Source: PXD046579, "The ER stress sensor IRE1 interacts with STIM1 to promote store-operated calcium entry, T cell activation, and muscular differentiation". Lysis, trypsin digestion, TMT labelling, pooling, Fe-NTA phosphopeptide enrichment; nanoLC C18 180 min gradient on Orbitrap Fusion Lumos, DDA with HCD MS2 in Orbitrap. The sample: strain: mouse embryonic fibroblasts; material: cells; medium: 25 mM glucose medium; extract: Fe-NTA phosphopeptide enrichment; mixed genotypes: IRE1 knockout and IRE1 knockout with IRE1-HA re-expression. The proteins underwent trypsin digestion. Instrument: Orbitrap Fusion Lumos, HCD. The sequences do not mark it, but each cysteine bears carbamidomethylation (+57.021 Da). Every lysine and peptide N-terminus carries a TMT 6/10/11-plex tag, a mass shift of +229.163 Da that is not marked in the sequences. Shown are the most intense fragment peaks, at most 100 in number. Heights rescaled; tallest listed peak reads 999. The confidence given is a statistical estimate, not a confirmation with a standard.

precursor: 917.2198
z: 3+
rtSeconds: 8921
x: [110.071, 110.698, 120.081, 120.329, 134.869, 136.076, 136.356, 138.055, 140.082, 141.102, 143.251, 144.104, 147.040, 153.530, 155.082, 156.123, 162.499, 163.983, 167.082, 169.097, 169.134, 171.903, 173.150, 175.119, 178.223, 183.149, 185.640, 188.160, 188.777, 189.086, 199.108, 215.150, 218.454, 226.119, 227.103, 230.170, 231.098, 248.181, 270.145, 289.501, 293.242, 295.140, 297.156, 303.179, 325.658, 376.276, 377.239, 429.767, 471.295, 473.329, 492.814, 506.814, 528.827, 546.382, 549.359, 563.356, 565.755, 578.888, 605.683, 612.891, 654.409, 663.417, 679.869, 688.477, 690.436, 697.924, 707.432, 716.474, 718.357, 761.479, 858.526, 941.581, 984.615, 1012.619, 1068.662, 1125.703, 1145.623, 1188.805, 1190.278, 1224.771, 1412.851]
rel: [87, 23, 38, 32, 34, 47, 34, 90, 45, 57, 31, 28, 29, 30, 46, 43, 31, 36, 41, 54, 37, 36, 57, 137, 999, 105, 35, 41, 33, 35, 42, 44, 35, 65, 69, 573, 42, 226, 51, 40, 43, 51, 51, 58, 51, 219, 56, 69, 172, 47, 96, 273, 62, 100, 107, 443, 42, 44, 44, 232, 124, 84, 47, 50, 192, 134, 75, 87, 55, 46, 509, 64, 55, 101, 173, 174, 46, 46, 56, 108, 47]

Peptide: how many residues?
It has 21 residues.

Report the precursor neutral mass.
Computed: 2748.638 Da. Method: (m/z − 1.00728) × 3.

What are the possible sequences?
EKPQALVTSPATPLPAGSGIK
Match confidence: 0.99

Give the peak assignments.
141.102: int(PA-CO), 169.097: int(PA), 189.086: int(TS), 199.108: int(TP), 226.119: int(PQ), 230.170: cleaved tag, 270.145: int(PAT), 297.156: int(PQA), 376.276: y1, 429.767: y7++, 471.295: b4++, 506.814: b5++, 546.382: y3, 563.356: b6++, 612.891: b7++, 654.409: b8-H2O++, 663.417: b8++, 688.477: a2, 690.436: y5, 697.924: b9-H2O++, 716.474: b2, 761.479: y6, 858.526: y7, 941.581: b4, 1012.619: b5, 1068.662: y9, 1125.703: b6, 1224.771: b7, 1412.851: b9

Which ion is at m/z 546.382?
The ion observed at m/z 546.382 is y3. It represents the last 3 residues (GIK), charge 1+.